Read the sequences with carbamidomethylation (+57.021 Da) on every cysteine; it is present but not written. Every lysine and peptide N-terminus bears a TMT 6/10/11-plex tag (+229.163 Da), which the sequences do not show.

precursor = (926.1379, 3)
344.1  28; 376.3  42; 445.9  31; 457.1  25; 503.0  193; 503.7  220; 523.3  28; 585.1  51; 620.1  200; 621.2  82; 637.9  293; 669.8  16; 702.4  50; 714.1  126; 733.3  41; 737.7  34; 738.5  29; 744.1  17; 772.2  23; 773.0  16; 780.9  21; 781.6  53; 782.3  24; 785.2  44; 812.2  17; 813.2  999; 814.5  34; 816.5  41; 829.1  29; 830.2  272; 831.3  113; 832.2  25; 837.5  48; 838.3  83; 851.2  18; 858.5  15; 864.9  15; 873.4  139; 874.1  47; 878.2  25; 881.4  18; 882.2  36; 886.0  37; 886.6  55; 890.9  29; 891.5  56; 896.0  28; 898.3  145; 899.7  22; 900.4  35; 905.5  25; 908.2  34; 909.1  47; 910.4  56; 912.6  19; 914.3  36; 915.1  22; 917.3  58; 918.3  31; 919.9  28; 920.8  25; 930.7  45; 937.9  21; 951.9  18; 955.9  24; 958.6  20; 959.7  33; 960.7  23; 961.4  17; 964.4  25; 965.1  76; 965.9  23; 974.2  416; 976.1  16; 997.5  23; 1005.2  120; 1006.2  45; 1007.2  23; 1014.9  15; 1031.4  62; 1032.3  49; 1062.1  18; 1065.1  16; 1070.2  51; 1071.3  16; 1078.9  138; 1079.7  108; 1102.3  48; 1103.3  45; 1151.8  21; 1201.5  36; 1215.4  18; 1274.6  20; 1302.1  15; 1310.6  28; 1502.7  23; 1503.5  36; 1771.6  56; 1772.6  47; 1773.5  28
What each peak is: y3+ (620.1), y4+ (733.3), y5+ (830.2), y6+ (917.3), y7+ (1031.4), y8+ (1102.3), y12+ (1502.7), y15+ (1771.6), b6+ (1005.2), b6++ (503.7), b9++ (637.9), b11++ (737.7), b13++ (838.3), b14++ (873.4), b16++ (974.2), b18++ (1078.9), y5-NH3+ (813.2), y3+ M+1 (621.2), y5+ M+1 (831.3), y6+ M+1 (918.3), b6+ M+1 (1006.2), y7+ M+1 (1032.3), y15+ M+1 (1772.6)
First choice: RNTCEDGPDEASLANSPLPFK
Estimated confidence: 0.99
Other contenders: none
Calculated mass: 2775.3903 Da
Bonds covered: 9 of 20
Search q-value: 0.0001

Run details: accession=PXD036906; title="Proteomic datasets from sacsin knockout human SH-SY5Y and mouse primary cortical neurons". Organism(s): Mus musculus. For digestion, trypsin was used. Fragmentation was carried out by CID. The fragment scans are low resolution (about ±0.5 m/z).